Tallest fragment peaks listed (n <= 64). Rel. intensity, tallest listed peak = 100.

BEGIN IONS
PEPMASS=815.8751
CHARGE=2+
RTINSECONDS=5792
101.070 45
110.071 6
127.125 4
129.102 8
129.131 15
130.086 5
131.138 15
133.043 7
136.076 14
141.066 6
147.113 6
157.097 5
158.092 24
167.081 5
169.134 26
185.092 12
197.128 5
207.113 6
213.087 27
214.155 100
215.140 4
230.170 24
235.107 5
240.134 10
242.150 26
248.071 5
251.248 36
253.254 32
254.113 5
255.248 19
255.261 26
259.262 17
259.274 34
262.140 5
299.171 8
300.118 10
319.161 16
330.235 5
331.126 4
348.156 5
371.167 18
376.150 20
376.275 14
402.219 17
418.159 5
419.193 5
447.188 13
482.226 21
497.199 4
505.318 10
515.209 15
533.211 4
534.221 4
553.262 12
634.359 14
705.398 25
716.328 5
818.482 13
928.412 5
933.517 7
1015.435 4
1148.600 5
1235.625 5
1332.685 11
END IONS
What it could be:
1. [Carbamidomethyl]-AILTC[Carbamidomethyl]SPDYAYGDK (moderate, 70%)
Observed mass: 1629.736 Da
Interpreted peaks: 101.070 (a1), 129.102 (y1-H2O), 130.086 (y1-NH3), 133.043 (C(cam) immonium), 136.076 (Y immonium), 147.113 (y1), 214.155 (a2), 242.150 (b2), 262.140 (y2), 300.118 (int SPD), 319.161 (y3), 376.150 (int PDY), 447.188 (int PDYA), 482.226 (y4), 553.262 (y5), 716.328 (y6), 928.412 (y8), 1015.435 (y9)

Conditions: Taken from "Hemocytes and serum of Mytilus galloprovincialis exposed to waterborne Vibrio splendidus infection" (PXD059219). Material from Mytilus galloprovincialis was analysed. Conditions of this sample: run type: fraction series; material: hemocytes; tmt mix: 5 control and 5 Vibrio splendidus infected pools; fraction: high pH fraction 1. Enzymatic digestion was performed using trypsin. Measurements were performed with LTQ Orbitrap Elite as the instrument.